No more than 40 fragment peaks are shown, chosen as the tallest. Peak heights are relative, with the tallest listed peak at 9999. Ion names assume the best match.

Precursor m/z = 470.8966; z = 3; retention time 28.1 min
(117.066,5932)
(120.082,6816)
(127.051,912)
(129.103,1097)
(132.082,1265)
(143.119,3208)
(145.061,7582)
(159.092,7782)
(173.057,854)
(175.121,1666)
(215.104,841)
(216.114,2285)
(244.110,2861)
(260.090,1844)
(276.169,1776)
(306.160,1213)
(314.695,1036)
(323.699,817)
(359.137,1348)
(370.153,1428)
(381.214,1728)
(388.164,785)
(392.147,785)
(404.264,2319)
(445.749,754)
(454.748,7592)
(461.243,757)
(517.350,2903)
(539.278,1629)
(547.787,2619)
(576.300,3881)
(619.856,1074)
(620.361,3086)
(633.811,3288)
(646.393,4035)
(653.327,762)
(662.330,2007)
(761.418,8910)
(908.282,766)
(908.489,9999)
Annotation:
175.12 → y1 +R
276.17 → y2 +T
404.26 → y3 +K
517.35 → y4 +L
646.39 → y5 +E
323.70 → y5^2
761.42 → y6 +D
381.21 → y6^2
908.49 → y7 +F
454.75 → y7^2
547.79 → y8^2 +W
576.30 → y9^2 +G
633.81 → y10^2 +N(+0.98)
662.33 → y11^2 +G
145.06 → b2 +SG
260.09 → b3 +N(+0.98)
314.70 → y5-H2O^2
445.75 → y7-H2O^2
539.28 → y8-NH3^2
653.33 → y11-H2O^2
127.05 → b2-H2O
117.07 → a2
173.06 → int(GN(+0.98))
216.11 → int(GW-CO)
244.11 → int(GW)
359.14 → int(N(+0.98)GW)
392.15 → int(FDE)
120.08 → immonium F
159.09 → immonium W
Proposed peptide: SGN(+0.98)GWFDELKTR (0.99)
Modifications: deamidation on N3; Precursor error: +7.4 ppm; Bonds covered: 11 of 11; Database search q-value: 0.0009; Measured neutral mass: 1409.668 Da; Residues whose order the peaks leave open: none

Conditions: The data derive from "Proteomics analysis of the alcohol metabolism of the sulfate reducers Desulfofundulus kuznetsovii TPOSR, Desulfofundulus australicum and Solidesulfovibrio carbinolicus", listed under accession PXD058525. The sample: material: cells; genotype: wild type; treatment: electron donor: ethanol; dose: 20 mM; medium: sulfate basal medium with cobalt and vitamin B12; time: mid-exponential phase. Protease for the digest: trypsin. Which instrument and fragmentation? Orbitrap Exploris 480 and HCD.